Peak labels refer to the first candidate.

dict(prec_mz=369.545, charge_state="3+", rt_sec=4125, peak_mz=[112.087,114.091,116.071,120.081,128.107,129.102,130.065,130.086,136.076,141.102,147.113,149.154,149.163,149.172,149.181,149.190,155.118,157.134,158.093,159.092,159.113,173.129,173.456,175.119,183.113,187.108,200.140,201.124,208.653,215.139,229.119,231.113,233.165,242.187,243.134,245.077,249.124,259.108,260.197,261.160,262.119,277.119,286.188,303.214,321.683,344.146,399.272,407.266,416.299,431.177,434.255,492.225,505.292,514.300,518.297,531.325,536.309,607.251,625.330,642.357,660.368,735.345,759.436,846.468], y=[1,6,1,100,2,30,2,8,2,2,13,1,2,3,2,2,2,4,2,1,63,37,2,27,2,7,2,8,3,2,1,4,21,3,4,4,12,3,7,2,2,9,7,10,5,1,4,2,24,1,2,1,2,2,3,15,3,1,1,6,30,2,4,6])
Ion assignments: [(175.119, "y1 +R"), (303.214, "y2 +K"), (416.299, "y3 +L"), (208.653, "y3(2+)"), (531.325, "y4 +D"), (660.368, "y5 +E"), (759.436, "y6 +V"), (846.468, "y7 +S"), (261.160, "b2 +FI"), (158.093, "y1-NH3"), (286.188, "y2-NH3"), (399.272, "y3-NH3"), (200.140, "y3-NH3(2+)"), (514.300, "y4-NH3"), (642.357, "y5-H2O"), (321.683, "y5-H2O(2+)"), (233.165, "a2"), (159.113, "internal SV-CO"), (173.129, "internal IS-CO"), (183.113, "internal IS-H2O"), (187.108, "internal SV"), (201.124, "internal IS"), (229.119, "internal VE"), (242.187, "internal LK"), (245.077, "internal ED"), (344.146, "internal VED"), (431.177, "internal SVED"), (112.087, "immonium R-NH3"), (120.081, "immonium F")]
Peptide: FISVEDLKR
Assignment confidence: secure
Modifications: none | Theoretical neutral mass: 1105.6132 Da | Share of listed intensity explained: 73% | Cleavages seen: 7 of 8 | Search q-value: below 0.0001 | Precursor neutral mass: 1105.613 Da | Stretches of unproven order: F1-I2

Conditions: This one is from Fusobacterium nucleatum subsp. nucleatum ATCC 23726. The sample: strain: ATCC 23726; material: cells; genome: NZ_CP028109.1. The digestion used trypsin. The peptide ions were fragmented by HCD; the mass spectrometer was Orbitrap Fusion.